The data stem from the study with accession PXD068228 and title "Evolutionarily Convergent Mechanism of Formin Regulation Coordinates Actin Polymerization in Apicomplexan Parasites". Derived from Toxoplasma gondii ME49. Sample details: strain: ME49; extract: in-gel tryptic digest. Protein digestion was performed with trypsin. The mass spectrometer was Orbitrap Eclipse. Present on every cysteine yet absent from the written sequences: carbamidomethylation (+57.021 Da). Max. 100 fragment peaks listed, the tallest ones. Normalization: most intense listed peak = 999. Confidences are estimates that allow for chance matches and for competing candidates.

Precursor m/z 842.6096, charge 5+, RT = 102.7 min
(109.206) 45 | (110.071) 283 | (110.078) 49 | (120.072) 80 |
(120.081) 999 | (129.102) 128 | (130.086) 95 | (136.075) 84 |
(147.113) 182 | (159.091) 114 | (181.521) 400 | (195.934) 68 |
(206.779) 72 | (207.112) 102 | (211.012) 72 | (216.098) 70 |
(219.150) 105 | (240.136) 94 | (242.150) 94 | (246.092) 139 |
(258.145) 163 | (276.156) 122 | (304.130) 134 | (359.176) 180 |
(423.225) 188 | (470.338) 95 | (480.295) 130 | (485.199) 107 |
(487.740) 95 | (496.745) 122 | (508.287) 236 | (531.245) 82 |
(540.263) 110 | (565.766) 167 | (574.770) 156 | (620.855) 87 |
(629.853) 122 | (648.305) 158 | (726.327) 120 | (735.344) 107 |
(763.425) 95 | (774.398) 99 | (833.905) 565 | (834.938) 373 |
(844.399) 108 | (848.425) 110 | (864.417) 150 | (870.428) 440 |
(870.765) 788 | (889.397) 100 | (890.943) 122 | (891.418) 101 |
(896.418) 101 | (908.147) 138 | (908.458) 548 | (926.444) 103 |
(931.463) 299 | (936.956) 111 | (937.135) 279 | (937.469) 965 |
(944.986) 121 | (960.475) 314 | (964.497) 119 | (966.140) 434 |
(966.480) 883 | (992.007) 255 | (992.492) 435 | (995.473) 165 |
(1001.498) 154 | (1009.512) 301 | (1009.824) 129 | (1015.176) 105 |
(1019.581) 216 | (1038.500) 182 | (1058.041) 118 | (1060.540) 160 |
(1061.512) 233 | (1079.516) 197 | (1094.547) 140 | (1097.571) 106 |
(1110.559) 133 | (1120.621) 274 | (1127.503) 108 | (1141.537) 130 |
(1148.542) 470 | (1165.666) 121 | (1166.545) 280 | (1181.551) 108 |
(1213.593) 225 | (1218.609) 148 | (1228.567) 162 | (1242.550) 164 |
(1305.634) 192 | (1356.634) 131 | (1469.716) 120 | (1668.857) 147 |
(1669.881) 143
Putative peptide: GSLLHPSAGGDSSFSSLSSDVTHWQPNAEHTAEIVALFEK (good, 90%)
Calculated mass: 4208.0087 Da; Matched intensity: 50%; Bonds covered: 17 of 39; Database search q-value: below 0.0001; From protein: HEAT repeat-containing protein (TGME49_216590, S8ETD7); Residues: 10-49; Species: Toxoplasma gondii; Residues the ladder does not order: G1-L3, L4-H5, P6-D11, S16-L17, S19-T22, W24-Q25, P26-H30, A32-L37
What each peak is: imm. F = 120.08; y26+++ iso1 = 966.48; y23+++ iso1 = 870.77; b13-H2O = 1148.54; y23+++ = 870.43; b11 = 992.49; y26+++ = 966.14; y15++ = 834.94; imm. H = 110.07; b13 = 1166.55; y25+++ = 937.14; y10 = 1120.62; y17++ = 992.01; b5 = 508.29; b12-H2O = 1061.51; y9 = 1019.58; b12 = 1079.52; y3 = 423.23; y1 = 147.11; b3 = 258.15; y18++ = 1060.54; b14-H2O++ = 648.31; b13-H2O++ = 574.77; y15 = 1668.86; a5 = 480.30; y1-H2O = 129.10; y2 = 276.16; b11++ = 496.75; imm. W = 159.09; b12++ = 540.26; b18++ = 844.40; b16-H2O++ = 735.34; internal PSAGGD = 485.20; y27+++ = 1015.18; y1-NH3 = 130.09; b11-H2O++ = 487.74; b3-H2O = 240.14; internal SAG = 216.10